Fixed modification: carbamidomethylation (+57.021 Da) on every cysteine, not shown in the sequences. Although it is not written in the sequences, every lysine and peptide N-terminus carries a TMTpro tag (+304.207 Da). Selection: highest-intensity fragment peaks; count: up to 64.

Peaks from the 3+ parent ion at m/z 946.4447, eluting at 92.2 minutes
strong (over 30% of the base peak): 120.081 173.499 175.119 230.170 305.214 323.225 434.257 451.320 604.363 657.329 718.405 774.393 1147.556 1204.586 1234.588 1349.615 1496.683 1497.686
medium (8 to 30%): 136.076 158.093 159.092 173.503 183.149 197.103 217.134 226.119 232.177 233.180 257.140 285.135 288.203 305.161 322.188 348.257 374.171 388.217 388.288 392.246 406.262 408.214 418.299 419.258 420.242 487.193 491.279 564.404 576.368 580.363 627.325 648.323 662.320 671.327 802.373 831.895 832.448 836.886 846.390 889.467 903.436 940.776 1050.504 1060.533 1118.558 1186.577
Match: EGLNGGGGGGGSHFDSPFEFGFTFR (prob. 0.99)
Modifications: only the fixed ones
Elemental formula: C122[13C]7H178N32[15N]2O39
Precursor error: -1.5 ppm
Intensity explained: 61%
Bonds covered: 18 of 24
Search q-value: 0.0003
Protein: DnaJ homolog subfamily B member 6 (Dnajb6, Q6AYU3)
Location: 71-95
Fragment assignments: y1 = 175.119; y2 = 322.188; y5 = 627.325; y6 = 774.393; y7 = 903.436; y8 = 1050.504; y9 = 1147.556; y10 = 1234.588; y11 = 1349.615; y12 = 1496.683; b1 = 434.257; b2 = 491.279; b3 = 604.363; b4 = 718.405; b6 = 832.448; b7 = 889.467; b10 = 1060.533; b12 = 1204.586; b13++ = 671.327; b15++ = 802.373; y1-NH3 = 158.093; y2-NH3 = 305.161; b12-H2O = 1186.577; b13-H2O++ = 662.320; b16-H2O++ = 836.886; a1 = 406.262; a3 = 576.368; parent-NH3+++ = 940.776; internal HF-CO = 257.140; internal HF = 285.135; internal PFE = 374.171; internal SHFD = 487.193; F immonium = 120.081; tag ion = 305.214; y12 M+1 = 1497.686

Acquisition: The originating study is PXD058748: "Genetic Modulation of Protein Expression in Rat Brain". Organism(s): Rattus norvegicus. Sample details: material: whole brain. Proteins were digested with trypsin. Spectra from Orbitrap Fusion, fragmentation method HCD.